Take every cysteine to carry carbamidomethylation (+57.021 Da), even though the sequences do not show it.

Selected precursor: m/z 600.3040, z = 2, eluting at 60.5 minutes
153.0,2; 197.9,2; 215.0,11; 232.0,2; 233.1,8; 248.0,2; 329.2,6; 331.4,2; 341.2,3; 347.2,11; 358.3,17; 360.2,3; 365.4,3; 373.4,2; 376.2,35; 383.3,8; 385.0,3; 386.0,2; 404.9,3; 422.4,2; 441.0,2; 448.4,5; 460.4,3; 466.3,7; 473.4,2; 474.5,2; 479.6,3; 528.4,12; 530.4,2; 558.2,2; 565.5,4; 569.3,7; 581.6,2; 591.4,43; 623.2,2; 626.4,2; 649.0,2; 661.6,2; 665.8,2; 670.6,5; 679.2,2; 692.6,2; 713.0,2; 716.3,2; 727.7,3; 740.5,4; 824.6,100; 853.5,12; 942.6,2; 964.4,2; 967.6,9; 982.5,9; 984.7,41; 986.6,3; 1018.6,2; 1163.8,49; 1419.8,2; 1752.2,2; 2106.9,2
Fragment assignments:
ion	m/z
y3 +EAK	347.2
y4 +L	460.4
y6 +PL	670.6
y7 +G	727.7
y8 +P	824.6
y9 +C	984.7
y10++ +A	528.4
b4	376.2
b6 +PG	530.4
b8 +PL	740.5
b9 +L	853.5
b10 +E	982.5
y3-H2O	329.2
y9-NH3	967.6
b4-H2O	358.3
prec-H2O++	591.4
Possible sequences:
1. GSACPGPLLEAK, probability 99%
Elemental formula: C51H86N14O17S | Mass error: -6.8 ppm | Cleavages seen: 8 of 11 | Measured neutral mass: 1198.593 Da | Residues whose order the peaks leave open: G1-S2, P7-L8, A11-K12

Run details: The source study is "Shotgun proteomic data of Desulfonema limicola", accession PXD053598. organism=Desulfonema limicola str. Jadebusen. Protein cleavage by trypsin. Spectra were acquired on Bruker Daltonics amaZon series. Fragment masses are of low resolution, good to about 0.5 m/z.